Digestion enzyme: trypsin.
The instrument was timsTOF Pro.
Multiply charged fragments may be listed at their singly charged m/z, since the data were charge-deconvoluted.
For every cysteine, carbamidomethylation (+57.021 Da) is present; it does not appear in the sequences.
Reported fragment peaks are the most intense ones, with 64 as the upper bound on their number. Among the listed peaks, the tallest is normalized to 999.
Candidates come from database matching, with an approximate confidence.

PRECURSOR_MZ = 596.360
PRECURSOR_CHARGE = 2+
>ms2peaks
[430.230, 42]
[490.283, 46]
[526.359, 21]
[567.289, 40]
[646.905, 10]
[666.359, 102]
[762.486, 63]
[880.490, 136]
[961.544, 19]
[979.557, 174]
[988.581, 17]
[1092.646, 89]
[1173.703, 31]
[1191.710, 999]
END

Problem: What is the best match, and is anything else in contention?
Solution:
1. VLVK[hydroxyisobutyryl]VHPEGK: fairly confident

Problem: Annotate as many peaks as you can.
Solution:
m/z 1191.710: prec+
m/z 979.557: y8+
m/z 880.490: y7+
m/z 666.359: y6+
m/z 1092.646: y9+
m/z 762.486: b6+
m/z 490.283: y8++
m/z 430.230: y4+
m/z 567.289: y5+
m/z 526.359: b4+
m/z 961.544: y8-H2O+
m/z 988.581: b8+

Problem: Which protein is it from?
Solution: 26S proteasome regulatory subunit 8 (Psmc5, P62196), residues 85 to 94.